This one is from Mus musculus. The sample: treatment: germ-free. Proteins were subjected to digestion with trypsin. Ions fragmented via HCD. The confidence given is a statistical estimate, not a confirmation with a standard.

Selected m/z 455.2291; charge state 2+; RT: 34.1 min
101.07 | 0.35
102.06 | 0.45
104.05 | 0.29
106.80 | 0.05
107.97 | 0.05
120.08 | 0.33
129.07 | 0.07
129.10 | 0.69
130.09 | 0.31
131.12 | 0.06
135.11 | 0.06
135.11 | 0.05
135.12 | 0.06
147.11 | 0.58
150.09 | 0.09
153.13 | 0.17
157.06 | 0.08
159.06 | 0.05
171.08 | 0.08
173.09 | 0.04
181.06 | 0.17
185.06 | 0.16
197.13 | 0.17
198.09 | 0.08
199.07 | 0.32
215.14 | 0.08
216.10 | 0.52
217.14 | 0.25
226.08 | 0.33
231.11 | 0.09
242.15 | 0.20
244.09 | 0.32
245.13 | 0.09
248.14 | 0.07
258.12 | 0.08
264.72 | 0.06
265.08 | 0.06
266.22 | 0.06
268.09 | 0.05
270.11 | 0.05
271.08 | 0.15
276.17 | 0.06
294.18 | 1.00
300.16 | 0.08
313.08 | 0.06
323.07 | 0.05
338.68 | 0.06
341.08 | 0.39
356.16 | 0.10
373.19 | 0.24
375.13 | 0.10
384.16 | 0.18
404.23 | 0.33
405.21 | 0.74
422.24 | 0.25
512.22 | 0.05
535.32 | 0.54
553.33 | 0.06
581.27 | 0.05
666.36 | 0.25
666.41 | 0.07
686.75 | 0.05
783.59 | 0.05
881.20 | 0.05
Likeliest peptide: NEMLQFK
Confidence in the match: confident
Lower-ranked matches: -
Modifications: none | Elemental formula: C40H64N10O12S | Monoisotopic mass: 908.4426 Da | Explained intensity: 68% | Cleavages seen: 5 of 6 | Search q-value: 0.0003 | Protein's organism: Mus musculus | Observed mass: 908.444 Da | Order not fixed by the main ion series: N1-E2
Ions assigned:
mz,ion
101.07,imm Q
102.06,imm E
104.05,imm M
120.08,imm F
129.10,y1-18
130.09,y1-17
147.11,y1
216.10,a2
217.14,internal ML-28
226.08,b2-18
242.15,internal LQ
244.09,b2
245.13,internal ML
276.17,y2-18
294.18,y2
373.19,internal MLQ
375.13,b3
404.23,y3-18
405.21,y3-17
422.24,y3
535.32,y4
666.36,y5